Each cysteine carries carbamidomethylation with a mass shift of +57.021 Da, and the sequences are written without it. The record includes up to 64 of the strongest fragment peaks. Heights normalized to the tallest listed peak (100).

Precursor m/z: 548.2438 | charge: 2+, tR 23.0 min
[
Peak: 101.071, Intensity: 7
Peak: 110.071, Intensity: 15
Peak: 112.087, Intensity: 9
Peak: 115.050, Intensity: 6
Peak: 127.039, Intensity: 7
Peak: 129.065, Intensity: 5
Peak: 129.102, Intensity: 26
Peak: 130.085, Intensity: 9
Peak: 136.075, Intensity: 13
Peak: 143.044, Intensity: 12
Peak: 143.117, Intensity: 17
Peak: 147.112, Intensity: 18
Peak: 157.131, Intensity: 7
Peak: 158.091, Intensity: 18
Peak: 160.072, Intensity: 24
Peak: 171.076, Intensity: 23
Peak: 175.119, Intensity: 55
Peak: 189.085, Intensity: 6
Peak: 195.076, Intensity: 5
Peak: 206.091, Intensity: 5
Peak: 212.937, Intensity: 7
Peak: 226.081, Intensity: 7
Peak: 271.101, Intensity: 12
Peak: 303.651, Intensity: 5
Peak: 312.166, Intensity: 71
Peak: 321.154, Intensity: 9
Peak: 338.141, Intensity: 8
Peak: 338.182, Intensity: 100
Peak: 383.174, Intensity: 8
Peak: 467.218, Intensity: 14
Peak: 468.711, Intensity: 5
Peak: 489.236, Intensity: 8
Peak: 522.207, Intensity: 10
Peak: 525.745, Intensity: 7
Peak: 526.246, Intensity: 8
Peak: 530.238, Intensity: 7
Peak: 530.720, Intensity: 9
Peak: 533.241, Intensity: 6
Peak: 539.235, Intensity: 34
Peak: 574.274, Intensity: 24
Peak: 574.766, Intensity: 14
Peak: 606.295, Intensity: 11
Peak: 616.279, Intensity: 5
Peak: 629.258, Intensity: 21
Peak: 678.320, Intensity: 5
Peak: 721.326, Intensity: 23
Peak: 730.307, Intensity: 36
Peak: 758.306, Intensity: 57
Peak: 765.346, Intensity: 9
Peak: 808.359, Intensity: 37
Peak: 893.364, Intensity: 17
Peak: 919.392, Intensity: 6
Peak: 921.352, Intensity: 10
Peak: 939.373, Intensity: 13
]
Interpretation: [+27.9949]-NQSDREYR
Conf.: probable
Modified residues: formylation on the N-terminus | Precursor error: -1.0 ppm | Share of listed intensity explained: 64% | Protein match: Nebulin (Neb, A0A571BF58) | Observed mass: 1094.473 Da | Residues whose order the peaks leave open: S3-D4
What each peak is: 101.071 [imm(Q)]; 112.087 [imm(R-NH3)]; 115.050 [a1]; 136.075 [imm(Y)]; 143.044 [b1]; 158.091 [y1-NH3]; 175.119 [y1]; 271.101 [b2]; 303.651 [y4-NH3(2+)]; 312.166 [y4(2+)]; 321.154 [y2-NH3]; 338.182 [y2]; 467.218 [y3]; 468.711 [y7-NH3(2+)]; 539.235 [prec-H2O(2+)]; 606.295 [y4-NH3]; 629.258 [b5]; 721.326 [y5-NH3]; 730.307 [a6]; 758.306 [b6]; 808.359 [y6-NH3]; 893.364 [a7]; 921.352 [b7]

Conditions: The material is from Mus musculus. Sample details: genotype: wild type; material: skeletal muscle; extract: integral membrane fraction (carbonate-extracted); time: adult. Protease for the digest: trypsin.